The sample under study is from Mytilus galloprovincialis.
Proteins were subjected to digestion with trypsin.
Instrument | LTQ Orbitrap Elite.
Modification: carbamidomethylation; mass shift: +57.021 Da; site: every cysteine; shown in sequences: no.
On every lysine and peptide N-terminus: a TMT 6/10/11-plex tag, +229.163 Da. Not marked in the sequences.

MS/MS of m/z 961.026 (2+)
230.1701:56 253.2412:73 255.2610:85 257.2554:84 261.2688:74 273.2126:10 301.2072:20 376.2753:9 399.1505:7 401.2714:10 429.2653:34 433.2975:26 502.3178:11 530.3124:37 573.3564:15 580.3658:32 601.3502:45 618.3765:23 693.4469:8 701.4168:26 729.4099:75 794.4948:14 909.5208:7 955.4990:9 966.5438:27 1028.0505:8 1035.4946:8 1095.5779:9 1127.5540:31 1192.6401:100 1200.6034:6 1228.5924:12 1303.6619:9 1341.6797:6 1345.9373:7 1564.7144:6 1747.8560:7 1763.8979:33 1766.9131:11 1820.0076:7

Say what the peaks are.
y1 +K	376.2753
y2 +G	433.2975
y3 +F	580.3658
y4 +I	693.4469
y5 +T	794.4948
y6 +D	909.5208
y7 +G	966.5438
y8 +E	1095.5779
y9 +P	1192.6401
b1 +A	301.2072
b2 +Q	429.2653
b3 +T	530.3124
b4 +A	601.3502
b5 +Q	729.4099
b7 +PE	955.4990
b9 +GD	1127.5540
b10 +T	1228.5924
b11 +I	1341.6797
y10-NH3	1303.6619
a1	273.2126
a2	401.2714
a3	502.3178
a4	573.3564
a5	701.4168
a10	1200.6034
int PEGD	399.1505
tag ion	230.1701

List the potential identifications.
{"AQTAQPEGDTIFGK": 0.99}

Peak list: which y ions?
y1, y2, y3, y4, y5, y6, y7, y8 and y9.

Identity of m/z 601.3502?
The signal at m/z 601.3502 is annotated b4: the first 4 residues (AQTA), charge 1+.

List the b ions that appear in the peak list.
b1, b2, b3, b4, b5, b7, b9, b10 and b11.